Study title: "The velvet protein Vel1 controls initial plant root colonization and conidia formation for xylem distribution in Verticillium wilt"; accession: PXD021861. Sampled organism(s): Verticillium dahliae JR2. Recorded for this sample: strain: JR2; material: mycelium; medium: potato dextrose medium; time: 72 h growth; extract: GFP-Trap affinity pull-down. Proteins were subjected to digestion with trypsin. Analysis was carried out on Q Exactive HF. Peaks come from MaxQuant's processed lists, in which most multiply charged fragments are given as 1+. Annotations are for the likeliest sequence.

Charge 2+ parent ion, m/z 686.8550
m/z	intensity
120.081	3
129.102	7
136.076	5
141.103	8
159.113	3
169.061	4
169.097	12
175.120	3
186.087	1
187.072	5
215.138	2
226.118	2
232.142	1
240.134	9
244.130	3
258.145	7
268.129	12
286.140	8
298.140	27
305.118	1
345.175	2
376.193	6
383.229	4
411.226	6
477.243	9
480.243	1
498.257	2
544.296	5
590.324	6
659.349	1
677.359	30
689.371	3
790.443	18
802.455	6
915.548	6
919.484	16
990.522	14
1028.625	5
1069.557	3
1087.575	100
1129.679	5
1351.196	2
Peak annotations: [(175.12, "y1 +R"), (232.14, "y2 +G"), (376.19, "y4 +GS"), (477.24, "y5 +T"), (590.32, "y6 +L"), (677.36, "y7 +S"), (790.44, "y8 +I"), (919.48, "y9 +E"), (990.52, "y10 +A"), (1087.58, "y11 +P"), (544.30, "y11^2"), (187.07, "b2 +(+42.01)-GS"), (286.14, "b3 +V"), (659.35, "y7-18"), (1069.56, "y11-18"), (169.06, "b2-18"), (268.13, "b3-18"), (258.15, "a3"), (141.10, "internal PA-28"), (169.10, "internal PA"), (215.14, "internal LT"), (298.14, "internal PAE"), (411.23, "internal PAEI"), (498.26, "internal PAEIS")]
Top candidate: (+42.01)-GSVPAEISLTGSGR
Confidence: almost certain, 99%
Close rivals: none
Modifications: acetylation on the N-terminus; Theoretical neutral mass: 1371.6994 Da; Mass error: -2.9 ppm; From protein: 3-oxoacyl-[acyl-carrier-protein] reductase (BJF96_g6287, A0A366NFM8); Neutral mass: 1371.695 Da